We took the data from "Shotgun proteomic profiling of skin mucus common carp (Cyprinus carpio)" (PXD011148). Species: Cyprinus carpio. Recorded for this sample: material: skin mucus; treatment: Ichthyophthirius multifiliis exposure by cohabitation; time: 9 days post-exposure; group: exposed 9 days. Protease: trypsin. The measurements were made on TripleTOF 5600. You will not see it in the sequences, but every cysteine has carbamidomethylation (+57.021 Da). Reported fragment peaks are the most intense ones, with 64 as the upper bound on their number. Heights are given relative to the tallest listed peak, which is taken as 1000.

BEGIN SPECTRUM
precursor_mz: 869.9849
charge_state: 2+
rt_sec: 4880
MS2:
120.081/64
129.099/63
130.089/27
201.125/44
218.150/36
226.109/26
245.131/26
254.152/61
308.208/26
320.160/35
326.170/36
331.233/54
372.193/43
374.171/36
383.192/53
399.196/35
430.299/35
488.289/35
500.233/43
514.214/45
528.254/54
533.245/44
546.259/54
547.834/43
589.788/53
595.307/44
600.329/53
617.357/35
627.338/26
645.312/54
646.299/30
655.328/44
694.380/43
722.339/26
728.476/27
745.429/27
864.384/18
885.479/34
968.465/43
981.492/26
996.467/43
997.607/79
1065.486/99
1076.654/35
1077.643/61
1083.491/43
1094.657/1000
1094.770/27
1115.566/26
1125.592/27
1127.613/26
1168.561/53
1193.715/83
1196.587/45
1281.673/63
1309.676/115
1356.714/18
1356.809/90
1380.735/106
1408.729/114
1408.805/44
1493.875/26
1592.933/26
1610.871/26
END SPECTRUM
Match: GPVEYVPPATVEVLLR
How sure: 90%
Other candidates: none in contention
Modified residues: none
Bond coverage: 6 of 15
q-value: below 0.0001
Precursor neutral mass: 1737.955 Da
Order not fixed by the main ion series: G1-V3, P8-T10, V11-R16
Annotation:
728.476: y6
997.607: y9
1094.657: y10
547.834: y10++
1193.715: y11
1356.809: y12
254.152: b3
383.192: b4
546.259: b5
645.312: b6
1076.654: y10-H2O
1077.643: y10-NH3
528.254: b5-H2O
201.125: int TV
326.170: int PVE
595.307: int PPATVE